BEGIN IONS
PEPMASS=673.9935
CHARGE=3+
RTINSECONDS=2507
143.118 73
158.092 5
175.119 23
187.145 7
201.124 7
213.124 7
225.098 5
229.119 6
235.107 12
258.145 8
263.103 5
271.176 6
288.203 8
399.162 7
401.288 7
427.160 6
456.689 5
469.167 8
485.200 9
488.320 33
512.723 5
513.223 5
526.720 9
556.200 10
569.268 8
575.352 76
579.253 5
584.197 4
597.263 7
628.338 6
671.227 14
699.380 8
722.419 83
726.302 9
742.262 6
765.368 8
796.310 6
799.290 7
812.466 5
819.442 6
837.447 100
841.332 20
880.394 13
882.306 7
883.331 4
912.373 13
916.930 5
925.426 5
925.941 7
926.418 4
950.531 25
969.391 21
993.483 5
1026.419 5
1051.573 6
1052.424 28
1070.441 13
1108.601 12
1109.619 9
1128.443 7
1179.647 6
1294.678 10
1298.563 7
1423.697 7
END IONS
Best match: (cam)-ISDSHEDAGTLDFSSLLR
Confidence: 75%
Other candidates: ISDSH(cam)EDAGTLDFSSLLR (confidence 10%)
The fragments leave the site open.
Fragment matches for the leading candidate: [(837.447, "y7"), (722.419, "y6"), (575.352, "y5"), (143.118, "a1"), (488.320, "y4"), (1052.424, "b10-18"), (950.531, "y8"), (175.119, "y1"), (969.391, "b9"), (841.332, "b7"), (912.373, "b8"), (1070.441, "b10"), (1108.601, "y10"), (235.107, "FS internal"), (526.720, "b10-18(2+)"), (726.302, "b6"), (485.200, "b9(2+)"), (469.167, "DSHE internal"), (569.268, "a5"), (258.145, "b2"), (288.203, "y2"), (597.263, "b5"), (201.124, "SL internal"), (401.288, "y3"), (1423.697, "y13"), (1298.563, "b12"), (271.176, "y2-17"), (819.442, "y7-18"), (1179.647, "y11"), (1051.573, "y9"), (229.119, "LD internal"), (427.160, "SDSH internal"), (263.103, "DF internal"), (579.253, "b5-18"), (925.426, "y17(2+)"), (456.689, "b8(2+)"), (158.092, "y1-17"), (225.098, "SH internal")]

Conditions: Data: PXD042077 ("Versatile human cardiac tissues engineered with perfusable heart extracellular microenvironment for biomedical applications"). Organism(s): Sus scrofa domesticus. Sample details: material: decellularized heart extracellular matrix hydrogel. Proteolysis was carried out with trypsin. Instrument = Q Exactive HF; fragmentation = HCD.